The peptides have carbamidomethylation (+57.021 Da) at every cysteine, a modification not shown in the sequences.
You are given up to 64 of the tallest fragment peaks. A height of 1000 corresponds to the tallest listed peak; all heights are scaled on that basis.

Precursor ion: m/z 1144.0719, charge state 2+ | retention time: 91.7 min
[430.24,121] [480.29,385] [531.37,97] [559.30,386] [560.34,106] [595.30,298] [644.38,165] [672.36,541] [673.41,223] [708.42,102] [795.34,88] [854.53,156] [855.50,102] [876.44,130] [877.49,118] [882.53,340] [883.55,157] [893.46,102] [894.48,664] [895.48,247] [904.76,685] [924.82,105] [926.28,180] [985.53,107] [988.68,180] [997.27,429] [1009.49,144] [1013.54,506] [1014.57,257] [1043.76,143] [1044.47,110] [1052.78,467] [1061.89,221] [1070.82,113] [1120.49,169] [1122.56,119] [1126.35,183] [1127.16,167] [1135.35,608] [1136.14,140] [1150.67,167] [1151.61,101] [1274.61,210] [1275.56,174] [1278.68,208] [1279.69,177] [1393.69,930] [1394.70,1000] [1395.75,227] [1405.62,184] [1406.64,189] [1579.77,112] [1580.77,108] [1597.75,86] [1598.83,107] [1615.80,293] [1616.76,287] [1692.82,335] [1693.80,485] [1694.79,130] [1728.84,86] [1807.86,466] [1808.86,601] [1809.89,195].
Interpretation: RSVSELPIMHQDWLN[Deamidated]GKEF (probable)
Molecular formula: C102H155N27O31S | Calculated mass: 2286.1103 Da | Matched intensity: 78% | Bond coverage: 12 of 18 | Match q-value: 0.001 | Measured neutral mass: 2286.129 Da
Peaks accounted for: 480.29: y4; 595.30: y5; 708.42: y6; 894.48: y7; 1009.49: y8; 1274.61: y10; 1405.62: y11; 1615.80: y13; 1728.84: y14; 430.24: b4; 559.30: b5; 672.36: b6; 882.53: b8; 1013.54: b9; 1150.67: b10; 1278.68: b11; 1393.69: b12; 1579.77: b13; 1692.82: b14; 1807.86: b15; 904.76: b15²⁺; 997.27: b17²⁺; 876.44: y7-H2O; 1120.49: y9-NH3; 1597.75: y13-H2O; 1598.83: y13-NH3; 531.37: a5; 644.38: a6; 854.53: a8; 985.53: a9; 1135.35: precursor-H2O²⁺; 560.34: b5 iso1; 673.41: b6 iso1; 883.55: b8 iso1; 895.48: y7 iso1; 1014.57: b9 iso1; 1151.61: b10 iso1; 1275.56: y10 iso1; 1279.69: b11 iso1; 1394.70: b12 iso1; 1406.64: y11 iso1; 1580.77: b13 iso1; 1616.76: y13 iso1; 1808.86: b15 iso1

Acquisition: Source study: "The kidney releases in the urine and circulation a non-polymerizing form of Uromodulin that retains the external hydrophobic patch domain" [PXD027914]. Source organism: Homo sapiens. Recorded for this sample: method: Orbitrap Fusion Lumos, chymotrypsin digest, CID. The enzyme used for digestion was chymotrypsin. For these spectra the fragmentation method was CID. Fragment m/z values are accurate only to about 0.5.